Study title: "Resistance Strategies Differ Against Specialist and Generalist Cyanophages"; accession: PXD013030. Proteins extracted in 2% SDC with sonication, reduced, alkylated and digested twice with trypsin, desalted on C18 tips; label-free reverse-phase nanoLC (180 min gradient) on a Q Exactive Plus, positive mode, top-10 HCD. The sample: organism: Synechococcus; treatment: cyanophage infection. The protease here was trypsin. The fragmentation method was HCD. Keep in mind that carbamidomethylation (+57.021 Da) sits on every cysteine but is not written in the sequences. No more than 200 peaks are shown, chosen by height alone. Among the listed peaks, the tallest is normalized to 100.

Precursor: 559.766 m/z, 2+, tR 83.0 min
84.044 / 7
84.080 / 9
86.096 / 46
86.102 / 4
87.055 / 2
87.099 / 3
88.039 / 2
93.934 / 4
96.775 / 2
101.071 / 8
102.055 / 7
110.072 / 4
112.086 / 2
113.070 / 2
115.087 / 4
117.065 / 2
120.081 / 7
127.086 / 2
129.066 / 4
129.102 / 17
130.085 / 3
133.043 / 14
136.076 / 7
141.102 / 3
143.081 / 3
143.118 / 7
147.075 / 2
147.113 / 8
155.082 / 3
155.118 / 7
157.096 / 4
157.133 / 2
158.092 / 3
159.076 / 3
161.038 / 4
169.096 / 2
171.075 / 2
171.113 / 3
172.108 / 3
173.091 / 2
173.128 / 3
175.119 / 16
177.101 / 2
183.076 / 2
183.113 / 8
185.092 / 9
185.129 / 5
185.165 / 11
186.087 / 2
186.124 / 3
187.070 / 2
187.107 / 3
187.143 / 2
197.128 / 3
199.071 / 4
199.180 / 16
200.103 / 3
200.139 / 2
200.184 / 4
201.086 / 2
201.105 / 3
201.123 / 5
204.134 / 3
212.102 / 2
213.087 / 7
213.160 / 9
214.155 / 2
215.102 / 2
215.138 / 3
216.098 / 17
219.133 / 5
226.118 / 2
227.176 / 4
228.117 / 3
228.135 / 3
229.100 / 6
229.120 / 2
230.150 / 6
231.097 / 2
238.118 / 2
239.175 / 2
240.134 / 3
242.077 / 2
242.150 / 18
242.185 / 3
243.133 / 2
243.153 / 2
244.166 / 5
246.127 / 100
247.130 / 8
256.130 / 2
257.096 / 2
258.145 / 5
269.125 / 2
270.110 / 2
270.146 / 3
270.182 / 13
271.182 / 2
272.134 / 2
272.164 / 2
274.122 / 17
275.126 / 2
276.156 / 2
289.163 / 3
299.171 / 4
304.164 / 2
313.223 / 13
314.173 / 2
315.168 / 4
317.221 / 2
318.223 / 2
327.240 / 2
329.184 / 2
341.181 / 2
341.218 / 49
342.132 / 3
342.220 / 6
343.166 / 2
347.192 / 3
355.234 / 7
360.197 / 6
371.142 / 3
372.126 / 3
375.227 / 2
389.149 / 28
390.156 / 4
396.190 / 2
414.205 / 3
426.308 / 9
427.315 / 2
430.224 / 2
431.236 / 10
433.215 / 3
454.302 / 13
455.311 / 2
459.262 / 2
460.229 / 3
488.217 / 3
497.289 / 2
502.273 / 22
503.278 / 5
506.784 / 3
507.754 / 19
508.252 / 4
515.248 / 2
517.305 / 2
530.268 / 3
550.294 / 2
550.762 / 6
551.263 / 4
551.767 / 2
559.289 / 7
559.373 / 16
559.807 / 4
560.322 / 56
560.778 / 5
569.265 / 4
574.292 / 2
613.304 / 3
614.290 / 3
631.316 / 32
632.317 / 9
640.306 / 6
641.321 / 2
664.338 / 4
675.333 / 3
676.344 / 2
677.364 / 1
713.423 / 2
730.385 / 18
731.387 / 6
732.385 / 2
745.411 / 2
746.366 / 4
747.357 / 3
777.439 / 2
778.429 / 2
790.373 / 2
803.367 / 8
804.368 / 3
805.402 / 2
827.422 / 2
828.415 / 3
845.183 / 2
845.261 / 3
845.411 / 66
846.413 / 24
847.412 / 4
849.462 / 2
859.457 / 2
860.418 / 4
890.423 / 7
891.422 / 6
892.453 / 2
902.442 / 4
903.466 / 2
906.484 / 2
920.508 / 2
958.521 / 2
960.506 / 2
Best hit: CIDVEAAANR
Chance of being right: 0.99
PTMs: only the fixed ones
Theoretical neutral mass: 1117.5186 Da
Intensity explained: 42%
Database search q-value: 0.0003
Assignments:
Imm-E-H2O: 84.04
Imm-L/I: 86.10
Imm-N: 87.06
Imm-L/I iso1: 87.10
Imm-D: 88.04
Imm-E: 102.06
Imm-R-NH3: 112.09
int(AA-CO): 115.09
a1: 133.04
int(AA): 143.08
y1-NH3: 158.09
int(EA-CO): 173.09
y1: 175.12
int(EA-H2O): 183.08
int(AN): 186.09
int(DV-CO): 187.11
int(EA): 201.09
int(ID-CO): 201.12
int(DV): 215.10
int(ID): 229.12
a2: 246.13
a2 iso1: 247.13
y2-NH3: 272.13
b2: 274.12
b2 iso1: 275.13
y2: 289.16
y3: 360.20
b3-H2O: 371.14
b3: 389.15
b3 iso1: 390.16
y4-NH3: 414.21
y4: 431.24
b4: 488.22
y5: 502.27
y5 iso1: 503.28
precursor-H2O^2+: 550.76
precursor-H2O^2+ iso1: 551.26
precursor-H2O^2+ iso2: 551.77
y6-H2O: 613.30
y6-NH3: 614.29
y6: 631.32
y6 iso1: 632.32
y7: 730.39
y7 iso1: 731.39
y7 iso2: 732.39
y8: 845.41
y8 iso1: 846.41
y8 iso2: 847.41